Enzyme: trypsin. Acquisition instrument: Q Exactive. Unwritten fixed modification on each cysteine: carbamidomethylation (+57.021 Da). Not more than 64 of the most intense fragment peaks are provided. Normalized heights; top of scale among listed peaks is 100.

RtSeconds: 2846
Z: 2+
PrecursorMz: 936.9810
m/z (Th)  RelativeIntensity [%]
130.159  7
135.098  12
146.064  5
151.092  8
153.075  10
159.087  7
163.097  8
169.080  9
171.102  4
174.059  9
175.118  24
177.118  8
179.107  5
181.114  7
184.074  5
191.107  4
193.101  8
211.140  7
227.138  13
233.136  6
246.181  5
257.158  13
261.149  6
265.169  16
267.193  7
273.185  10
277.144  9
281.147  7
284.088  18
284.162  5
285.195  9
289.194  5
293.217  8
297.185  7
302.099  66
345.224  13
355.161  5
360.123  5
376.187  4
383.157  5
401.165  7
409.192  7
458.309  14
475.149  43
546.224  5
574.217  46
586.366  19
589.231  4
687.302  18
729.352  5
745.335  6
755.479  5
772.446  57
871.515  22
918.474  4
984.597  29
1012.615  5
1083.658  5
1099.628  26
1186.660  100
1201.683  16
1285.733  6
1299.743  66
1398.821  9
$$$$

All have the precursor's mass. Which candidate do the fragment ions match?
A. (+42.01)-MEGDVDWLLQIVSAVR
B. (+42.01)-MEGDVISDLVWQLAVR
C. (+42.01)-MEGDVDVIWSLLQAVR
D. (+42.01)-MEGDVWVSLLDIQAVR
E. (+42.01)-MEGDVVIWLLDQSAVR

Chosen: B ((+42.01)-MEGDVISDLVWQLAVR). Count the b and y ions that match: 8 for A, 16 for B, 9 for C, 9 for D and 8 for E.

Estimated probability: 99%
Annotation: y10 1186.660, y11 1299.743, EGD internal 302.099, y6 772.446, b5 574.217, b4 475.149, y8 984.597, y9 1099.628, y1 175.118, y7 871.515, y5 586.366, b6 687.302, EGD-H2O internal 284.088, y4 458.309, y2-NH3 257.158, y3 345.224, b1 174.059, y12 1398.821, EGDV internal 401.165, a1 146.064, a5 546.224, b3 360.123